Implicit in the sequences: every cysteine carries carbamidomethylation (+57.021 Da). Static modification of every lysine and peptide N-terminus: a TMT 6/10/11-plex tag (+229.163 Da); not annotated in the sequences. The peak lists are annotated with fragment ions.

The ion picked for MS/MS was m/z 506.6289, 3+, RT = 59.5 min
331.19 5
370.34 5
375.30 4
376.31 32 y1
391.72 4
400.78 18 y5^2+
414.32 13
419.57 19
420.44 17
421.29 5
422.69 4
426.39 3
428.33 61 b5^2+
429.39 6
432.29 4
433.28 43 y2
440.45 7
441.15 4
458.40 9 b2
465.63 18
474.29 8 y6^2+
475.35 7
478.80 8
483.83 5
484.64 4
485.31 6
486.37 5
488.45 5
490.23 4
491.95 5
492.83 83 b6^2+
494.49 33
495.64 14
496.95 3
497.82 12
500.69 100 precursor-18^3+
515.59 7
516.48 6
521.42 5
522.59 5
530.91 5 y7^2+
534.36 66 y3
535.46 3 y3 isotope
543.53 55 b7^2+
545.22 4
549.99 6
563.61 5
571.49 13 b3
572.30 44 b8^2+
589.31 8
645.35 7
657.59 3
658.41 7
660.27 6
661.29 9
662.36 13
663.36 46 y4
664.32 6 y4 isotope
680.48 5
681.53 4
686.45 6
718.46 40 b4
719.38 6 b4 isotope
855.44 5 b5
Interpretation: VEIFHETGK
P(correct): 0.99
Other contenders: -
Modified residues: only the fixed ones
Elemental formula: C64[13C]8H114N14[15N]2O19
Theoretical neutral mass: 1516.8655 Da
Error: -0.4 ppm
Explained intensity: 65%
Observed mass: 1516.865 Da
Order not fixed by the main ion series: V1-E2

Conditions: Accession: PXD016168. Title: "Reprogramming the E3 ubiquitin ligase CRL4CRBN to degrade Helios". This sample is of Homo sapiens origin. Experimental condition: run type: fraction series; strain: Jurkat; material: cells; health: T-cell acute lymphoblastic leukemia cell line; time: 4 hours; tmt channels: vehicle (DMSO) x3, ALV1 1 µM, ALV2 1 µM; fraction: 1. Cleaved with trypsin. Run on Orbitrap Fusion Lumos, fragmented with CID. Fragment m/z values are accurate only to about 0.5.